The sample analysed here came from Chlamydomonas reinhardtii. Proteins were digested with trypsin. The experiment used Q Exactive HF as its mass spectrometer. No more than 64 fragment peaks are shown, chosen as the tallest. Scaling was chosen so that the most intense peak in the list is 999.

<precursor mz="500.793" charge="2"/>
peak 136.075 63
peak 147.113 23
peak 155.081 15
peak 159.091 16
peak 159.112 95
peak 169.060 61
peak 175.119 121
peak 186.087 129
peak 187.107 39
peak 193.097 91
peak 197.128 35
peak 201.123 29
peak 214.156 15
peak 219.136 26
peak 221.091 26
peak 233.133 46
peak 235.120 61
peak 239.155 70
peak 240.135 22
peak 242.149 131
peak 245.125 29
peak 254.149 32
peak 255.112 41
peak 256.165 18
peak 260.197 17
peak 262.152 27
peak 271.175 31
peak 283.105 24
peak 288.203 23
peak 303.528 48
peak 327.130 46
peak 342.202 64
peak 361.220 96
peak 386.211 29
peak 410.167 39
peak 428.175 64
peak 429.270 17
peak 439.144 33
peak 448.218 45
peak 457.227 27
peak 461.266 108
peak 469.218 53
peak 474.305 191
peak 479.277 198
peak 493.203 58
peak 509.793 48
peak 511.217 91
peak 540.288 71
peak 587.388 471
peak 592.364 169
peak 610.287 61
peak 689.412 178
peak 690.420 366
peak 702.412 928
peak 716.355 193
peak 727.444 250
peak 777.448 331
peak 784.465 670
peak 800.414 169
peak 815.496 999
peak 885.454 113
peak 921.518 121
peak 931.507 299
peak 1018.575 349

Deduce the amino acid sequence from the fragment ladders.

Precursor record: m/z 500.793 | charge 2+ | neutral mass 999.571 Da.

y ladder, starting at 19.018 for water plus a proton, read from the C-terminus:
y1 175.119: +156.101 = R
y2 262.152: +87.033 = S
y3 361.220: +99.068 = V
y4 474.305: +113.085 = L/I
y5 587.388: +113.083 = L/I
y6 702.412: +115.024 = D
y7 815.496: +113.084 = L/I
Going from the last y ion to the whole peptide (MH+): 185.08 = tentatively A + N, or G + Q, order unknown

These steps get as far as [185.08]LDLLVSR, leaving the gaps open. Any L could be I.

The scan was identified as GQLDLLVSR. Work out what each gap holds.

185.08: GQ, 185.080 by calculation
Total: 999.571 Da calculated, 999.571 Da from the precursor.

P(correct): 99%
Peak identities: 169.060 is b2-NH3, 175.119 is y1, 186.087 is b2, 245.125 is y2-NH3, 262.152 is y2, 271.175 is a3, 342.202 is int(LDL), 361.220 is y3, 474.305 is y4, 587.388 is y5, 702.412 is y6, 815.496 is y7